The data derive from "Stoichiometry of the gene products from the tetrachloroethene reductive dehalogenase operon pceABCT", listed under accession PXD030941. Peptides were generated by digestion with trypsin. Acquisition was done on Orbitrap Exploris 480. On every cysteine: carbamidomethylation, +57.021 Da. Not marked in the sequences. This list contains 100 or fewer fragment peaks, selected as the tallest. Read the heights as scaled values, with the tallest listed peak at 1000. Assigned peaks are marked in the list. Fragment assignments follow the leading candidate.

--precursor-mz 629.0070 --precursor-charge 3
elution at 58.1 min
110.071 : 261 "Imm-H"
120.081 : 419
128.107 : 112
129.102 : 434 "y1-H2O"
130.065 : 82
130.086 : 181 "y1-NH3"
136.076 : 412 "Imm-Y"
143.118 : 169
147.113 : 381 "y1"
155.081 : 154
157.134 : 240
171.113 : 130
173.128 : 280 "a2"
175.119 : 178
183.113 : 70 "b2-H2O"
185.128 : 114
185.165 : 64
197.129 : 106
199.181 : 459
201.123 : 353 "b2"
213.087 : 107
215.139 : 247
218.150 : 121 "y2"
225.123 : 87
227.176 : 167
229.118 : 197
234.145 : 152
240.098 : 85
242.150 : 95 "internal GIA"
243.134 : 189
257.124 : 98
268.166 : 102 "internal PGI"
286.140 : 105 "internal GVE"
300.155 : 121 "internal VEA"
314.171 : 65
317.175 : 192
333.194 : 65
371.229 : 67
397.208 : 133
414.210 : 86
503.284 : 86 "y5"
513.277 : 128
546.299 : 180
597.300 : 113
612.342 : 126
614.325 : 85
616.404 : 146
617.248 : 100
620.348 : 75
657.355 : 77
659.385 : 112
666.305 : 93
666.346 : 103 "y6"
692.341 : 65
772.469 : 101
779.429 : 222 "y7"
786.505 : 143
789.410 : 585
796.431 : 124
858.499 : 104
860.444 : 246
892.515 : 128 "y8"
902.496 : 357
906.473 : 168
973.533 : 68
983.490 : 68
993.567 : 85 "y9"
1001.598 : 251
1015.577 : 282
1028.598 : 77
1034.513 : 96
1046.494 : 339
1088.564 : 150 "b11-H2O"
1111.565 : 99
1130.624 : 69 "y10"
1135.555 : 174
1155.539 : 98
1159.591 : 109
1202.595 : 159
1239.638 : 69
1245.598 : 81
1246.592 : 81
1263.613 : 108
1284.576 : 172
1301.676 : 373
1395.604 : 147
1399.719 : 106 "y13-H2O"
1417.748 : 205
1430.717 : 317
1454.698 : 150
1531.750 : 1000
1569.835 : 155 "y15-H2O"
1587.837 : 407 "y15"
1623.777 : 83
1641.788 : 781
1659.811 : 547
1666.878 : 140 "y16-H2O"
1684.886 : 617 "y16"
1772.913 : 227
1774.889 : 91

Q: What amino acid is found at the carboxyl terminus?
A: K (lysine).

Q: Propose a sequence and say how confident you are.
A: VTPGIASEHTLLYGVEAK
Conf.: very strong, 99%